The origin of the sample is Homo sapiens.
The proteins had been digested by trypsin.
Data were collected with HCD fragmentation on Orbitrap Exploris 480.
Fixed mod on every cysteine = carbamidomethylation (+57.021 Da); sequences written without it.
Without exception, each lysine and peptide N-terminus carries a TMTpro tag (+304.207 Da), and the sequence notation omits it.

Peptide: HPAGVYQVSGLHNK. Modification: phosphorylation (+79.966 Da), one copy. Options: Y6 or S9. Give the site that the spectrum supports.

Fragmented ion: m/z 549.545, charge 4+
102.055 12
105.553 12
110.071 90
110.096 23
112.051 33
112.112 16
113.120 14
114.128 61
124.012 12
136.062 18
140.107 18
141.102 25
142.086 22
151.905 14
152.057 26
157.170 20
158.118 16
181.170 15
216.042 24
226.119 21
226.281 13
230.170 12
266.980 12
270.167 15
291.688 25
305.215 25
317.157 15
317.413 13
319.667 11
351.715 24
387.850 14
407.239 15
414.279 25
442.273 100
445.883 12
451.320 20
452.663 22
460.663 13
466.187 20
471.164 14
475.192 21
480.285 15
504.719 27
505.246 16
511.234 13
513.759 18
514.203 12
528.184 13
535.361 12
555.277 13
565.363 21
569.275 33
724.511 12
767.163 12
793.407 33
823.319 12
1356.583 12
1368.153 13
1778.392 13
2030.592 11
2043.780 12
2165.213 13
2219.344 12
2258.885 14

The modification is on Y6: HPAGVY[+79.9663]QVSGLHNK. The modification must be on Y6, not on S9, to fit y6^2+ at 480.285, b6^2+ at 505.246 and b7^2+ at 569.275.

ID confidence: 99%
Assigned peaks:
442.273 → b1
110.071 → imm(H)
569.275 → b7^2+
793.407 → y11^2+
414.279 → a1
305.215 → cleaved tag
351.715 → y3^2+
216.042 → imm(Y(ph))
226.119 → internal PAG
565.363 → y2
451.320 → y1
505.246 → b6^2+
480.285 → y6^2+
270.167 → b2^2+
471.164 → internal VY[+79.9663]Q
528.184 → internal GVY[+79.9663]Q